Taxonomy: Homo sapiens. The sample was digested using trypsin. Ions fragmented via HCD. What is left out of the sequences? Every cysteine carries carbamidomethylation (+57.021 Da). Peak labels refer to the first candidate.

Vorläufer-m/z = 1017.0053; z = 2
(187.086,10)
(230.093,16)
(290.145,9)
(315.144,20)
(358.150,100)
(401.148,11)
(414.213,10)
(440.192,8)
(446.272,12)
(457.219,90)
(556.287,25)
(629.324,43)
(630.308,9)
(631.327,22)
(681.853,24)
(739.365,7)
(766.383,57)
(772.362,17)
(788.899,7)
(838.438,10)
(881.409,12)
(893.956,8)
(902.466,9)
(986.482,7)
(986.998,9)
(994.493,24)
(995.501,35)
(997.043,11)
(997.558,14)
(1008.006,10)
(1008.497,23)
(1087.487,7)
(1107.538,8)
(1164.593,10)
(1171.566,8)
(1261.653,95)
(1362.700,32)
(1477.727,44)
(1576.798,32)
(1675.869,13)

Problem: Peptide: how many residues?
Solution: 17 residues in total.

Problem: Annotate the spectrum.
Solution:
230.093,b1
290.145,y2
358.150,b2
440.192,b3-NH3
457.219,b3
556.287,b4
629.324,y5
631.327,y11^2
681.853,y12^2
739.365,y13^2
766.383,y6
772.362,b6
788.899,y14^2
838.438,y15^2
881.409,y7
893.956,y16-NH3^2
902.466,y16^2
994.493,y8
1008.006,precursor-H2O^2
1008.497,precursor-NH3^2
1164.593,y10
1261.653,y11
1362.700,y12
1477.727,y13
1576.798,y14
1675.869,y15

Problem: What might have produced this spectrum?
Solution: (+43.01)-WQVVDTPGILDHPLEDR (secure, 99%)

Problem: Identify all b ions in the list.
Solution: b1, b2, b3, b4 and b6.